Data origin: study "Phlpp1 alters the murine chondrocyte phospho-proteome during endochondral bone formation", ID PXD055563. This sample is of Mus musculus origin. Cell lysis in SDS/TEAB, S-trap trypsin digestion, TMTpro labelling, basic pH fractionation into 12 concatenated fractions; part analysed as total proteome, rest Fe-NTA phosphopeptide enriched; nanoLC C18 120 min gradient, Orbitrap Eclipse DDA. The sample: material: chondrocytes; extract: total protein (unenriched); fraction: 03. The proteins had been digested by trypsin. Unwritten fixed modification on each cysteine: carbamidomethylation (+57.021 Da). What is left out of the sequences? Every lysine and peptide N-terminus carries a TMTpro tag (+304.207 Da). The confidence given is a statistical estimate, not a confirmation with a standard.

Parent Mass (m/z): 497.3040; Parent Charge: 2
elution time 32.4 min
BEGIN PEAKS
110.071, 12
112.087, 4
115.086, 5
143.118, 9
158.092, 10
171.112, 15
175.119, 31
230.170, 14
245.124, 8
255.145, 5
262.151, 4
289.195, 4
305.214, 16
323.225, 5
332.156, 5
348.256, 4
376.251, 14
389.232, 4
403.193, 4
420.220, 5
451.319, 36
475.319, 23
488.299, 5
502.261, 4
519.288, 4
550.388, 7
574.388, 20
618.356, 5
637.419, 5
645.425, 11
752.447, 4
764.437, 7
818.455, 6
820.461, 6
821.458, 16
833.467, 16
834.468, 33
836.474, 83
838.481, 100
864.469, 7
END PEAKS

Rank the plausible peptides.
AVVASSR
Est. probability: 0.99
Also possible: n/a

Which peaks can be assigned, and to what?
R-17 immonium 112.087 | y(1)-17 158.092 | y(1) 175.119 | y(2)-17 245.124 | y(2) 262.151 | tag ion 305.214 | y(3)-17 332.156 | a(1) 348.256 | b(1) 376.251 | y(4)-17 403.193 | y(4) 420.220 | b(2) 475.319 | precursor-18^2 488.299 | y(5)-17 502.261 | y(5) 519.288 | b(3) 574.388 | y(6) 618.356 | b(4) 645.425

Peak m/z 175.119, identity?
Peak m/z 175.119 -> y(1): the last residue (R), charge 1+.

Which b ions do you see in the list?
b1, b2, b3 and b4.

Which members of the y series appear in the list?
y1, y2, y4, y5 and y6.

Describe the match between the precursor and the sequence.
Theoretical m/z 497.3042; mass error -0.5 ppm.